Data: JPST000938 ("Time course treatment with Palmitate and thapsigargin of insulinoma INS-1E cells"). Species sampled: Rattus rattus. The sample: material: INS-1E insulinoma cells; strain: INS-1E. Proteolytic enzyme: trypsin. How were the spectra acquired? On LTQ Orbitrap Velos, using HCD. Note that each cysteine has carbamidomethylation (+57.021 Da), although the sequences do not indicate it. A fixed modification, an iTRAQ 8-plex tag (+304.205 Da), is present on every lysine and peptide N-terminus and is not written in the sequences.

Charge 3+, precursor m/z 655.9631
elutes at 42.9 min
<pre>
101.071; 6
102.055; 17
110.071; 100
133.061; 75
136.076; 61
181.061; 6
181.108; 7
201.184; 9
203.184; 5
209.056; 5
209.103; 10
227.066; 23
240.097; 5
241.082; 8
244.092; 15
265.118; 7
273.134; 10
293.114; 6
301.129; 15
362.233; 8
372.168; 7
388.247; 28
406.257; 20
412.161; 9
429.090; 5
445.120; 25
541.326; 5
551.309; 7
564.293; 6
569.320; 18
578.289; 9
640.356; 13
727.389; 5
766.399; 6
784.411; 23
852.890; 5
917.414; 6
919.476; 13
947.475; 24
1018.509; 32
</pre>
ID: TYASGYAHYEEQEN, 99%
Mods: only the fixed ones
Monoisotopic mass: 1964.8695 Da
Backbone bonds with an ion: 10 of 13
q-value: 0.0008
Protein match: Zinc finger protein 330 (Zfp330, D3ZSN4)
Order not fixed by the main ion series: Y9-Q12
Fragment ions:
101.07 imm(Q)
102.06 imm(E)
110.07 imm(H)
133.06 y1
136.08 imm(Y)
181.11 int(AH-CO)
209.10 int(AH)
244.09 y2-H2O
265.12 int(YE-CO)
273.13 int(HY-CO)
293.11 int(YE)
301.13 int(HY)
372.17 int(YAH)
406.26 b1
541.33 a2
551.31 b2-H2O
569.32 b2
578.29 b8^2
640.36 b3
727.39 b4
766.40 b5-H2O
784.41 b5
852.89 b12^2
917.41 b13^2
919.48 a6
947.48 b6
1018.51 b7